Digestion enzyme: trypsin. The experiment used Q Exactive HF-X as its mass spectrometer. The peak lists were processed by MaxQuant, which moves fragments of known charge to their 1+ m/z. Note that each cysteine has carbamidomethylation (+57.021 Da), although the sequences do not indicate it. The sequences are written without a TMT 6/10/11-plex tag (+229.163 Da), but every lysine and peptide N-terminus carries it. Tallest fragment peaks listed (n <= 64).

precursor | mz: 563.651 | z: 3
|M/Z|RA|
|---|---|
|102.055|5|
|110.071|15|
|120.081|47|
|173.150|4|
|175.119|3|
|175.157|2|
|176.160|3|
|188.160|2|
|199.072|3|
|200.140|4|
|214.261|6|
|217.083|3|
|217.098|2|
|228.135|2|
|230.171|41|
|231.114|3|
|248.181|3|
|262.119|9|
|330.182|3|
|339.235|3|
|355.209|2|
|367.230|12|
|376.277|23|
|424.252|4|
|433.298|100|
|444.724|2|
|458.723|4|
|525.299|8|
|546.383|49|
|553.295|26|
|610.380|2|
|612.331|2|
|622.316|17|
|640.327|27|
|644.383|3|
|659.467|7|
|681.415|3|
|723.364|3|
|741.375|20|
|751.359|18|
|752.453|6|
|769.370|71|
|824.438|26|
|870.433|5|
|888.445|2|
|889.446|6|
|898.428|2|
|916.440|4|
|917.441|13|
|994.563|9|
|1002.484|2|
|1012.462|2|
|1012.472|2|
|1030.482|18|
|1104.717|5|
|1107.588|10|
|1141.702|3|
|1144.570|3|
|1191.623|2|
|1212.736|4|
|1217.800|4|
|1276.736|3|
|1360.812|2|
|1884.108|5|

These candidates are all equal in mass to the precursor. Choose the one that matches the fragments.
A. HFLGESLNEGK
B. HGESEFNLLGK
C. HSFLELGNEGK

HGESEFNLLGK, listed as B. Matched b and y ions: 3 for A, 12 for B and 3 for C.

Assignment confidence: near certain
Interpreted peaks: 376.277 -> y1 +K; 433.298 -> y2 +G; 546.383 -> y3 +L; 659.467 -> y4 +L; 367.230 -> b1 +H; 424.252 -> b2 +G; 553.295 -> b3 +E; 640.327 -> b4 +S; 769.370 -> b5 +E; 916.440 -> b6 +F; 458.723 -> b6²⁺; 1030.482 -> b7 +N; 622.316 -> b4-H2O; 751.359 -> b5-H2O; 898.428 -> b6-H2O; 1012.472 -> b7-H2O; 339.235 -> a1; 525.299 -> a3; 612.331 -> a4; 741.375 -> a5; 888.445 -> a6; 1002.484 -> a7; 199.072 -> int. ES-H2O; 200.140 -> int. NL-CO; 217.083 -> int. ES; 228.135 -> int. NL; 262.119 -> int. FN; 102.055 -> immonium E; 110.071 -> immonium H; 120.081 -> immonium F; 230.171 -> cleaved tag